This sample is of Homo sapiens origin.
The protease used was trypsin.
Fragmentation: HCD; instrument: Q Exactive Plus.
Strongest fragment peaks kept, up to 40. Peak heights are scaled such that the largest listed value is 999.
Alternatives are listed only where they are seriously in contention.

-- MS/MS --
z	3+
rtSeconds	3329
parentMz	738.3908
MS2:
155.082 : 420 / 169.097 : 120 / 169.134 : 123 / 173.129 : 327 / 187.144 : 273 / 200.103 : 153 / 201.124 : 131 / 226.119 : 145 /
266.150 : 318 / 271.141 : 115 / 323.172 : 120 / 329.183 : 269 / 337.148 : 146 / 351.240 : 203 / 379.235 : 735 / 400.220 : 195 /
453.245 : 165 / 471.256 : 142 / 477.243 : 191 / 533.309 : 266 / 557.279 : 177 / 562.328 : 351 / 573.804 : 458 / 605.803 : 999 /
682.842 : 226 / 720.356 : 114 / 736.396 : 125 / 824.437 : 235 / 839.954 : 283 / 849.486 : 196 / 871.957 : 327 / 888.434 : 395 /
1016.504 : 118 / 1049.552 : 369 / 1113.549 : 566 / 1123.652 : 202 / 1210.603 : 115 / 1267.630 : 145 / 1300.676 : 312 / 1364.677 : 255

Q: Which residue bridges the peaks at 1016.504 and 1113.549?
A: Peak-to-peak difference 97.045; matches proline (P), residue mass 97.053.

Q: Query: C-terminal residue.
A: Arginine, i.e. R.

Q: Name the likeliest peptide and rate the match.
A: TVQAAPPALPGPPGAPVNM[Oxidation]YSR[Label:13C(6)] (prob. 0.99)

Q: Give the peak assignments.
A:
888.43 → y7
1016.50 → y9
1113.55 → y10
557.28 → y10 2+
1210.60 → y11
605.80 → y11 2+
1267.63 → y12
1364.68 → y13
682.84 → y13 2+
871.96 → y17 2+
201.12 → b2
329.18 → b3
400.22 → b4
471.26 → b5
736.40 → b8
849.49 → b9
824.44 → y7-CH4SO
1049.55 → y10-CH4SO
573.80 → y11-CH4SO 2+
1300.68 → y13-CH4SO
839.95 → y17-CH4SO 2+
453.25 → b5-H2O
173.13 → a2
155.08 → int(PG)
169.10 → int(AP)
200.10 → int(QA)
226.12 → int(PGA)
266.15 → int(APP)
271.14 → int(QAA)
323.17 → int(PPGA)
379.24 → int(PPAL)
533.31 → int(PPALPG)

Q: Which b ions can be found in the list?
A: b2, b3, b4, b5, b8 and b9.

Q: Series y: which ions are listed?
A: y7, y9, y10, y11, y12, y13 and y17.

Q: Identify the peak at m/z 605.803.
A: The ion y11 2+ accounts for m/z 605.803: the last 11 residues (PPGAPVNMYSR), charge 2+.

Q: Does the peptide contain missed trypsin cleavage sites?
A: Missed cleavages: none.